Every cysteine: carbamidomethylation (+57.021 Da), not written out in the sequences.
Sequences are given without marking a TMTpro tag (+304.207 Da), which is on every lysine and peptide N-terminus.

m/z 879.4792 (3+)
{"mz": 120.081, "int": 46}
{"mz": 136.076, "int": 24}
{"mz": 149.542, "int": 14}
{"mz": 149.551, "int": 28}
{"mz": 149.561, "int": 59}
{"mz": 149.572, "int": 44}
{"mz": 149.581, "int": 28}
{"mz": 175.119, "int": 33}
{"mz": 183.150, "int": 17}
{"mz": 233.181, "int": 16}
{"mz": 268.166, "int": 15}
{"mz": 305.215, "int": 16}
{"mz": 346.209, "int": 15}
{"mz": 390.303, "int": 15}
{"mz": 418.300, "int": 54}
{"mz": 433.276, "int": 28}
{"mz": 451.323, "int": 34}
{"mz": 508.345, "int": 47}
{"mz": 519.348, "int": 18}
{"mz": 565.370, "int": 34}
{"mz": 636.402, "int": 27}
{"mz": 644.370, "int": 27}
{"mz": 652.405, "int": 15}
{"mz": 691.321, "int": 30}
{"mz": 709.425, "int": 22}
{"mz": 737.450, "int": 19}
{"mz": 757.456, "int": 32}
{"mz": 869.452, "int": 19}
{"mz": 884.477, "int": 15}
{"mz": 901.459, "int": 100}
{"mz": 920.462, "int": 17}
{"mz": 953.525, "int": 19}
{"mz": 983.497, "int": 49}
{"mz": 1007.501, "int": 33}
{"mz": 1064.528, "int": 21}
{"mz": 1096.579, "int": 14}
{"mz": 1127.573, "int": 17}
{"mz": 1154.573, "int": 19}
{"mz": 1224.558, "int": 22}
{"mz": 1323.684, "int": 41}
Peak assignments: 175.119 = y1; 305.215 = tag ion; 433.276 = b1; 644.370 = b3; 757.456 = b4; 884.477 = y7; 1127.573 = y9; 1323.684 = y11
Candidate peptides:
1. QPNIISQLDPVNEHMLNTIR [very likely, 90%]
Mods: only the fixed ones; Precursor error: +3.1 ppm; Intensity explained: 18%; Bonds covered: 7 of 19; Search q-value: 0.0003; Protein match: ATP-dependent RNA helicase A (Dhx9, O70133); Position in protein: 1118-1137; Taxon: Mus musculus
Likely co-fragmented peptide: IFSGCNIENACYPLGVCAER, charge 3, m/z 878.75; its peaks: 565.370 = b2; 652.405 = b3; 691.321 = y6; 709.425 = b4; 869.452 = b5; 901.459 = y8; 983.497 = b6; 1064.528 = y9; 1096.579 = b7; 1224.558 = y10

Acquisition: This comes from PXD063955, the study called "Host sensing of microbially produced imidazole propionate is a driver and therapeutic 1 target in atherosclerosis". Organism: Mus musculus. The protease used was trypsin. MS/MS on Orbitrap Fusion, fragmentation by HCD.